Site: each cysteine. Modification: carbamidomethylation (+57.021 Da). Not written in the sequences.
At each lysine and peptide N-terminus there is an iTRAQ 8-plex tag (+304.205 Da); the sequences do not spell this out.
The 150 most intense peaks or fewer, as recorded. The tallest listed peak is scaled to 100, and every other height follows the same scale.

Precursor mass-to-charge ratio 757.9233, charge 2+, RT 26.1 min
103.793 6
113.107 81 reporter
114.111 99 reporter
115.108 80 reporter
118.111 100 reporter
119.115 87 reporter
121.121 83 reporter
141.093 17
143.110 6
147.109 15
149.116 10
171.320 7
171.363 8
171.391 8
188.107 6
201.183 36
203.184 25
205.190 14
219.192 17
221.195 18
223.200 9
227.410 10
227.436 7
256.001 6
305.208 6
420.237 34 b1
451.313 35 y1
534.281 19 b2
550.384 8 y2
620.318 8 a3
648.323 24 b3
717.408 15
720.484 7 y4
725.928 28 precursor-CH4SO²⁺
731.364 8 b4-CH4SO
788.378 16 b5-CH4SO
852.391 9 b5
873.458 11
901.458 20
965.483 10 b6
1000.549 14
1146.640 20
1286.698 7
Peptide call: DNNM(+15.99)GLVK 99%
Chemical formula: C50[13C]14H111N17[15N]2O20S | Theoretical neutral mass: 1513.8384 Da | Precursor error: -4.2 ppm | Explained intensity: 70% | Cleavages seen: 7 of 7 | Neutral mass: 1513.832 Da | Residues the ladder does not order: none

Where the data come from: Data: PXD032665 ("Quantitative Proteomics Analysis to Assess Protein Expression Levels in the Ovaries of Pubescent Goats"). The analysed material came from Capra hircus. Proteins were digested with trypsin. Instrument = Q Exactive HF.